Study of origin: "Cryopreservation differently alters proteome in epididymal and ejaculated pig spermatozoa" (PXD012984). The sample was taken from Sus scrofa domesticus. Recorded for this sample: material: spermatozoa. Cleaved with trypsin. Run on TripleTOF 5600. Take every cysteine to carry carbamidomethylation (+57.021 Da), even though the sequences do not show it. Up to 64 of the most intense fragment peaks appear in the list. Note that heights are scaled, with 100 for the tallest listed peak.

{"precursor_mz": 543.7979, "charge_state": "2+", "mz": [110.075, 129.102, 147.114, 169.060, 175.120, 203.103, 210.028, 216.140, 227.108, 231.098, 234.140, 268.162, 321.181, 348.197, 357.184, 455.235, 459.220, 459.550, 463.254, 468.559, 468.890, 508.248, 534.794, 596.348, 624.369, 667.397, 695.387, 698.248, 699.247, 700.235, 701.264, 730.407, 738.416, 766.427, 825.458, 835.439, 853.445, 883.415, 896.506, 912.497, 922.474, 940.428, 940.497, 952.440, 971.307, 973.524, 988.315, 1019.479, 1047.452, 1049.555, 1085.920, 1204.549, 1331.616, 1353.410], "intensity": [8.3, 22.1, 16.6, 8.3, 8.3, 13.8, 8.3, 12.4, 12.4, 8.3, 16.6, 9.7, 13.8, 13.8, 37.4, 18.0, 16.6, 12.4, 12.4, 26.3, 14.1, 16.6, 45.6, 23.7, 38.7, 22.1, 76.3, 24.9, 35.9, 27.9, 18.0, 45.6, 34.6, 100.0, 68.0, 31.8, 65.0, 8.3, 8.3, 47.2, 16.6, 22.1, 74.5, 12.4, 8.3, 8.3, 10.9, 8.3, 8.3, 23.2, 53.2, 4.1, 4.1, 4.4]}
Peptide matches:
  [+42.0106]-ASRPAVAASSK | 99%
Chemical formula: C45H79N15O16
Precursor error: -1.5 ppm
Share of listed intensity explained: 57%
Backbone bonds with an ion: 7 of 10
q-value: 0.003
From protein: Cytochrome b-c1 complex subunit 7 (UQCRB, A0A4X1U2M7)
Organism: Sus scrofa
Measured neutral mass: 1085.581 Da
Annotation: y1-H2O (129.102); y1 (147.114); y2 (234.140); y3 (321.181); b7 2+ (348.197); b3 (357.184); y5 (463.254); b5-NH3 (508.248); parent-H2O 2+ (534.794); a7 (667.397); b7 (695.387); y8 (730.407); b8 (766.427); a9 (825.458); b9-H2O (835.439); b9 (853.445); a10 (912.497); b10-H2O (922.474); b10 (940.497); y10 (973.524)